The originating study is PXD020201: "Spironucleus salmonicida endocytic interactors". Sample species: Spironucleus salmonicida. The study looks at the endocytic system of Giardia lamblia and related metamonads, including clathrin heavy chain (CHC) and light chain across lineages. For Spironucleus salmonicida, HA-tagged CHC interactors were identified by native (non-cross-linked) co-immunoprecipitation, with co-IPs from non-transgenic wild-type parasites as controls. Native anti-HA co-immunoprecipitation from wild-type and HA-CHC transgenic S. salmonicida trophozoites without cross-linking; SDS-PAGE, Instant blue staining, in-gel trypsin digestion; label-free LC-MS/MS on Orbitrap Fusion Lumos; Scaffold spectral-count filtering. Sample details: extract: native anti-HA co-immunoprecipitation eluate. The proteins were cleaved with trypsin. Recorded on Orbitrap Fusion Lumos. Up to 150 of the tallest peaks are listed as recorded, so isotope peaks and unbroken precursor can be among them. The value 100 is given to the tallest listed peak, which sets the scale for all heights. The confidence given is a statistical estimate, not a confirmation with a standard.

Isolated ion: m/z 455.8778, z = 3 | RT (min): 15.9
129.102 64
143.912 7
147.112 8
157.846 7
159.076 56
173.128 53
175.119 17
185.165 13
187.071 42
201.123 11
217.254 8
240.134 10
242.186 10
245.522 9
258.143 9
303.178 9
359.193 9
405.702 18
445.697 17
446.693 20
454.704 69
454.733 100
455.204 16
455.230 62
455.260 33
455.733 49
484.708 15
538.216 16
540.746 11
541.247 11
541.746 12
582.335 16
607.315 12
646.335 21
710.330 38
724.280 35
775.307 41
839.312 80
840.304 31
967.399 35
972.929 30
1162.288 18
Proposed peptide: DAVLKDADDM[Oxidation]EK (0.99)
Chemical formula: C55H92N14O24S; Precursor error: -1.0 ppm; Explained intensity: 39%; Bond coverage: 7 of 11; Organism: Spironucleus salmonicida; Stretches of unproven order: D1-A2, A7-D8, D9-E11
Peak labels:
mz,ion
147.112,y1+
538.216,y4+
724.280,y6+
839.312,y7+
967.399,y8+
540.746,y9++
187.071,b2+
129.102,y1-H2O+
359.193,y3-CH4SO+
775.307,y7-CH4SO+
405.702,b8-H2O++
159.076,a2+
258.143,a3+
541.247,y9++ 13C
541.746,y9++ 13C2